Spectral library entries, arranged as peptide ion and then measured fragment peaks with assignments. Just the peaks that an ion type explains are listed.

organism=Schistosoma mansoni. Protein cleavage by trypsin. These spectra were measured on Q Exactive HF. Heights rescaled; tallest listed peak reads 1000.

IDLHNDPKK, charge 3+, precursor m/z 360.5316
84.0810/320 imm(K-NH3)
86.0966/1000 imm(L/I)
101.1076/11 imm(K)
110.0712/175 imm(H)
129.1022/450 y(1)-H2O
130.0862/105 y(1)-NH3
147.1126/104 y(1)
186.6334/31 y(3)^2
201.1229/90 a(2)
226.1543/249 int. PK
229.1170/13 b(2)
251.1494/57 int. LH
252.1082/30 int. HN
257.1961/19 y(2)-H2O
275.2076/68 y(2)
354.2489/35 y(3)-H2O
366.1758/145 int. DLH
367.1352/247 int. HND
369.6981/17 y(6)^2
372.2595/310 y(3)
480.2191/163 int. DLHN
601.3318/58 y(5)
708.3291/15 b(6)
738.3889/42 y(6)
Est. probability: 99%

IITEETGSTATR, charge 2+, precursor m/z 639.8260
175.1187/202 y(1)
199.1800/289 a(2)
227.1749/74 b(2)
592.3024/88 y(6)
693.3535/248 y(7)
822.3930/265 y(8)
951.4360/110 y(9)
1052.4822/1000 y(10)
1165.5587/278 y(11)
Est. probability: 90%